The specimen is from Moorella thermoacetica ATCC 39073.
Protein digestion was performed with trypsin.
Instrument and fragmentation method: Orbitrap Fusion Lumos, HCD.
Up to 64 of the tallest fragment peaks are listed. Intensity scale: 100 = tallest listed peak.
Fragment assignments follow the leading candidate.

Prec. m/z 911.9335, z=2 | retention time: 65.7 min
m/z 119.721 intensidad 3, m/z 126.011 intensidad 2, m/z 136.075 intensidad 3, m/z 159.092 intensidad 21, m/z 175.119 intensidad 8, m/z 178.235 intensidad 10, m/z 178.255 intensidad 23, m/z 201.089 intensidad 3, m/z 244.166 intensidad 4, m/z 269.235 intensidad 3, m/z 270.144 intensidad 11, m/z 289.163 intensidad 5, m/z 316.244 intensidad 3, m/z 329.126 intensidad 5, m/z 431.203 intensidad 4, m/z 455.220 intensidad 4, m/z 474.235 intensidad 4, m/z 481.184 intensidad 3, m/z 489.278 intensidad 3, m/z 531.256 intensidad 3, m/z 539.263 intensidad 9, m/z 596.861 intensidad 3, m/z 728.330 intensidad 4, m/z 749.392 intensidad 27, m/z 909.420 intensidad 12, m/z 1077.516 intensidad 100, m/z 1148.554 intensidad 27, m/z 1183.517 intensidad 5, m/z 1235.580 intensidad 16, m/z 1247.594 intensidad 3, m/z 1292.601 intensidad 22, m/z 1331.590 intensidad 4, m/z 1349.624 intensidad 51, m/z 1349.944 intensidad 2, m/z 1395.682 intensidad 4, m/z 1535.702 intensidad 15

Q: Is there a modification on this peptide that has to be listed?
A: Yes. What should be reported: carbamidomethylation on C11.

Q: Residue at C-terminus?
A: R (arginine).

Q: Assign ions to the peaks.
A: 175.119 y1 +R, 289.163 y2 +N, 489.278 y4 +TV, 749.392 y6 +PY, 909.420 y7 +C[Carbamidomethyl], 1077.516 y9 +PA, 539.263 y9++, 1148.554 y10 +A, 1235.580 y11 +S, 1292.601 y12 +G, 1349.624 y13 +G, 1535.702 y14 +W, 474.235 b4, 531.256 b5 +G, 270.144 b3-H2O, 728.330 b8-H2O, 329.126 internal PAC[Carbamidomethyl], 136.075 imm(Y), 159.092 imm(W)

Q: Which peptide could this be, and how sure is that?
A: SSIWGGSAPAC[Carbamidomethyl]PYTVNR
Confidence in the match: very high, 99%
Competing matches: none

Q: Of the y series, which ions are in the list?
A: y1, y2, y4, y6, y7, y9, y10, y11, y12, y13 and y14.